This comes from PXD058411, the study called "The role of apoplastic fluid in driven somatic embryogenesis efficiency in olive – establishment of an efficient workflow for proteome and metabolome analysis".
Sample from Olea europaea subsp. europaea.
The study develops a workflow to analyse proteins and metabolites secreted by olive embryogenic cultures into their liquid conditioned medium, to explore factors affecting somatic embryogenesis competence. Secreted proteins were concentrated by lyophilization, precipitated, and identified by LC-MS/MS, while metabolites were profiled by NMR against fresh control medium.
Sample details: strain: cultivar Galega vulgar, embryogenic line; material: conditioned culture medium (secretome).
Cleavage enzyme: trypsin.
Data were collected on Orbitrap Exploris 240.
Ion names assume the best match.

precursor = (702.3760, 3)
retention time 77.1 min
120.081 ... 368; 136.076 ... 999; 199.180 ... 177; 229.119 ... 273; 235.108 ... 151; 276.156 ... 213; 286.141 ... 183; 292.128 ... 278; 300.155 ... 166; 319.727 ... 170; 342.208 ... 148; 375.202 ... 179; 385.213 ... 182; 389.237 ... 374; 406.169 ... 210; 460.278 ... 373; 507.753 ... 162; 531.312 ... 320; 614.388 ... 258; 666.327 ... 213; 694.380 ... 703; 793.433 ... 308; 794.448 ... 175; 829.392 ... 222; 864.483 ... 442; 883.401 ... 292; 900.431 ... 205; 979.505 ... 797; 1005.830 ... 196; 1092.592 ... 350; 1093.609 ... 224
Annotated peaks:
ion	m/z
Imm-F	120.081
Imm-Y	136.076
internal-LD	229.119
internal-YA	235.108
y2	276.156
internal-DAV	286.141
b2	292.128
internal-LDA	300.155
internal-NLF	375.202
y3	389.237
b3	406.169
y4	460.278
y5	531.312
b5	666.327
y6	694.380
y7	793.433
b6	829.392
y8	864.483
b7-NH3	883.401
b7	900.431
y9	979.505
y10	1092.592
Suggested sequence: YQNLFYAILDAVYAALEK (highly likely, 90%)
Theoretical neutral mass: 2104.0881 Da; Explained intensity: 82%; Organism: Olea europaea; Order not shown by the fragments: Y1-Q2, L4-F5, E17-K18